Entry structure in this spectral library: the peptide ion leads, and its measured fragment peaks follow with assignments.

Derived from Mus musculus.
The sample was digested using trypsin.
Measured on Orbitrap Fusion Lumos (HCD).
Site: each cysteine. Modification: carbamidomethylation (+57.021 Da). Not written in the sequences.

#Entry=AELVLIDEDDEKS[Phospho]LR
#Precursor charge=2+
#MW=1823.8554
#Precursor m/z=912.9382
147.11[7%]
157.13[9%]
167.08[11%]
173.09[19%] a2
175.12[30%] y1
178.23[9%]
178.24[12%]
185.13[22%]
185.16[18%] internal LV-CO
197.13[7%]
198.17[7%]
199.11[7%]
199.18[7%]
201.09[72%] b2
213.16[16%] internal LV
226.12[7%]
226.15[8%]
227.10[9%]
227.18[7%]
240.14[10%]
249.72[8%]
256.13[7%]
256.16[25%]
288.20[18%] y2
314.17[100%] b3
326.24[8%] internal LVL
327.20[12%]
357.22[14%] y3-H3PO4
385.24[13%] a4
390.20[11%]
394.43[7%]
402.20[8%]
413.24[35%] b4
455.20[10%] y3
485.32[9%] y4-H3PO4
498.32[8%]
526.32[8%] b5
573.29[8%]
601.79[8%]
614.36[23%] y5-H3PO4
649.70[8%]
658.33[13%]
663.30[8%]
729.39[13%] y6-H3PO4
842.44[8%]
844.42[11%] y7-H3PO4
848.44[30%]
848.78[22%]
864.44[24%]
881.43[10%]
907.38[13%]
955.45[11%]
973.46[29%] y8-H3PO4
982.61[12%]
1070.48[12%]
1071.46[15%]
1088.49[55%] y9-H3PO4
1186.45[12%] y9
1201.56[44%] y10-H3PO4
1202.57[48%] y10-H3PO4+i
1300.55[9%]
1314.65[40%] y11-H3PO4
1315.65[56%] y11-H3PO4+i
1414.70[14%]
$$$$
How sure: almost certain, 99%

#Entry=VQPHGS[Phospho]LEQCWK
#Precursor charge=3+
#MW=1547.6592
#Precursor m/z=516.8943
130.09[15%] y1-NH3
136.08[12%]
147.11[39%] y1
159.09[36%] immonium W
166.06[26%]
169.13[9%]
175.12[16%]
194.08[24%]
195.09[14%] internal HG
197.13[11%]
200.14[9%] a2
207.12[16%] internal PH-CO
211.11[49%] b2-NH3
215.14[24%] internal LE-CO
217.11[18%]
228.13[58%] b2
235.12[66%] internal PH
243.13[8%] internal LE
278.15[19%]
333.19[32%] y2
337.18[8%]
467.76[20%]
493.22[32%] y3
554.76[8%]
563.76[91%] y9-H3PO4(2+)
568.75[58%]
572.77[9%]
577.76[11%]
585.27[9%]
590.28[14%]
603.28[54%]
604.26[25%] y4-NH3
612.29[69%] y10-H3PO4(2+)
612.76[63%]
613.25[28%]
617.74[20%]
621.29[33%] y4
635.31[10%]
643.75[11%]
644.26[11%]
645.79[11%]
652.27[16%] y10-H2O(2+)
654.80[12%]
658.80[12%]
661.28[32%] y10(2+)
667.31[21%]
667.81[62%]
673.35[21%]
676.81[13%]
707.35[18%]
716.30[15%] y11-H2O(2+)
719.33[13%]
731.35[12%]
732.32[10%] y5-H2O
750.33[19%] y5
806.41[26%]
863.41[18%] y6
891.38[13%]
932.43[19%] y7-H3PO4
989.45[100%] y8-H3PO4
991.48[15%]
1031.45[9%]
1087.44[14%] y8
1126.51[11%] y9-H3PO4
$$$$
How sure: almost certain, 99%

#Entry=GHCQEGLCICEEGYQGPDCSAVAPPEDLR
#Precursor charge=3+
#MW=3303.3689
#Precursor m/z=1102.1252
169.10[10%] internal AP
175.12[18%] y1
178.24[6%]
212.10[10%]
230.11[8%] internal QE-CO
240.10[7%] internal QE-H2O
258.11[11%] internal QE
288.20[47%] y2
298.14[11%]
317.19[10%]
355.12[5%] b3
403.23[5%] y3
413.17[6%]
419.12[8%] internal CEE
446.23[7%]
528.19[8%]
574.33[21%]
612.22[7%] b5
622.25[9%]
629.33[18%] y5
657.24[5%]
669.24[7%] b6
689.36[7%]
695.29[6%]
709.36[9%]
723.80[8%]
724.31[6%]
726.38[100%] y6
772.26[7%]
782.33[16%] b7
783.34[6%]
797.41[45%] y7
818.40[7%]
896.48[23%] y8
901.37[6%]
942.35[11%] b8
943.38[6%]
947.45[8%]
967.52[16%] y9
969.46[5%]
984.08[9%]
984.43[6%]
997.37[6%]
1015.39[12%]
1054.55[11%] y10
1055.44[11%] b9
1068.44[5%]
1076.48[9%]
1205.54[7%]
1214.59[10%] y11
1243.50[6%]
1344.52[10%] b11
1390.56[6%]
1426.66[13%] y13
1427.63[6%]
1446.58[21%]
1466.63[6%] y26-H2O(2+)
1474.55[7%]
1475.14[6%]
1475.60[15%]
1483.69[17%] y14
1593.67[13%]
1821.73[8%]
1822.76[7%]
$$$$
How sure: highly likely, 90%

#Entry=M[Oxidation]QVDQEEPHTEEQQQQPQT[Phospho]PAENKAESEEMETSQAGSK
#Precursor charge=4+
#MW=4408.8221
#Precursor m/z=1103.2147
165.07[100%]
178.24[15%]
195.08[17%]
209.09[17%]
212.10[44%] b2-CH4SO
226.12[32%] internal QP
235.12[27%] internal PH
240.10[28%]
259.07[36%] b2-NH3
266.12[18%]
276.10[95%] b2
291.17[71%] y3
309.16[53%]
309.74[15%]
311.17[34%] b3-CH4SO
337.15[16%]
362.20[55%] y4
368.16[24%] internal HTE
375.17[76%] b3
407.14[29%]
426.20[15%] b4-CH4SO
490.19[27%] b4
540.29[15%]
575.23[14%]
577.30[35%] y6
619.77[15%]
678.34[57%] y7
722.31[26%] internal PHTEEQ
806.35[16%] y15(2+)
807.38[45%] y8
850.36[17%]
927.89[22%] y17(2+)
938.43[36%] y9
968.91[18%]
978.43[24%]
979.42[20%]
995.45[24%]
1003.45[25%] y19-NH3(2+)
1011.95[71%] y19(2+)
1045.46[29%]
1049.47[21%] y10-H2O
1053.47[27%] y20-H3PO4(2+)
1054.48[74%]
1059.52[37%]
1067.46[37%] y10
1098.97[18%] precursor-NH3(4+)
1106.49[36%]
1108.48[20%]
1122.48[21%]
1157.51[26%]
1158.54[18%]
1166.03[34%] y22-H3PO4(2+)
1166.52[72%] y22-H3PO4(2+)+i
1196.49[28%] y11
1215.00[21%] y22(2+)
1215.51[39%] y22(2+)+i
1221.53[21%]
1283.54[48%] y12
1346.58[23%]
1412.59[34%] y13
1414.60[39%]
1483.62[58%] y14
1607.65[22%] b27(2+)
1853.77[18%] b15
$$$$
How sure: almost certain, 99%